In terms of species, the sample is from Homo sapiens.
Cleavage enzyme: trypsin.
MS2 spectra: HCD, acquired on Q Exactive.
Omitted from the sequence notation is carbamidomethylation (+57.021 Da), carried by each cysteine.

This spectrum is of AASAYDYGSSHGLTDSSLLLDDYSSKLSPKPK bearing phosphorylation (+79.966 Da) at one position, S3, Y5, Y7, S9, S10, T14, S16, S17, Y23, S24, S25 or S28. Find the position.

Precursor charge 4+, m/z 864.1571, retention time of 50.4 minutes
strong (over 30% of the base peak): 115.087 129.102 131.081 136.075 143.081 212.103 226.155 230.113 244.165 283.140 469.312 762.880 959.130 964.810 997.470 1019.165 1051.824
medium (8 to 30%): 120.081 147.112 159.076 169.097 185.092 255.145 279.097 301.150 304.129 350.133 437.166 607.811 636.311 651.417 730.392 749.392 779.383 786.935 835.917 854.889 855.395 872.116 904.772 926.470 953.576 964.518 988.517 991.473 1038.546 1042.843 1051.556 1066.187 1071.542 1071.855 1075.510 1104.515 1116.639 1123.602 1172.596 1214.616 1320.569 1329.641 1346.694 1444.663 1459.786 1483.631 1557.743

AASAYDYGSSHGLTDSSLLLDDYSSKLS(ph)PKPK, with S28 as the site. y5 at 636.311 and y6 at 749.392 can be explained by S28 but not by S25. Evidence: y5 at 636.311, y6 at 749.392 and y8 at 964.518. Fits S28. Does not fit S24. y5 at 636.311, y8 at 964.518 and y9 at 1051.556 will fit S28 but will not fit Y23.

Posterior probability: 0.98
Fragment assignments:
m/z 147.112: y1
m/z 244.165: y2
m/z 469.312: y4
m/z 636.311: y5
m/z 749.392: y6
m/z 964.518: y8
m/z 1051.556: y9
m/z 1214.616: y10
m/z 607.811: y10 2+
m/z 1329.641: y11
m/z 1444.663: y12
m/z 1557.743: y13
m/z 779.383: y13 2+
m/z 835.917: y14 2+
m/z 1172.596: y21 2+
m/z 904.772: y25 3+
m/z 959.130: y26 3+
m/z 997.470: y27 3+
m/z 1051.824: y28 3+
m/z 1075.510: y29 3+
m/z 1104.515: y30 3+
m/z 143.081: b2
m/z 230.113: b3
m/z 301.150: b4
m/z 129.102: y1-H2O
m/z 226.155: y2-H2O
m/z 651.417: y6-H3PO4
m/z 953.576: y9-H3PO4
m/z 1116.639: y10-H3PO4
m/z 1346.694: y12-H3PO4
m/z 1459.786: y13-H3PO4
m/z 730.392: y13-H3PO4 2+
m/z 786.935: y14-H3PO4 2+
m/z 1038.546: y19-H3PO4 2+
m/z 1123.602: y21-H3PO4 2+
m/z 212.103: b3-H2O
m/z 283.140: b4-H2O
m/z 115.087: a2
m/z 131.081: int. AS-CO
m/z 159.076: int. AS
m/z 279.097: int. YD
m/z 350.133: int. AYD
m/z 437.166: int. SAYD
m/z 136.075: immonium Y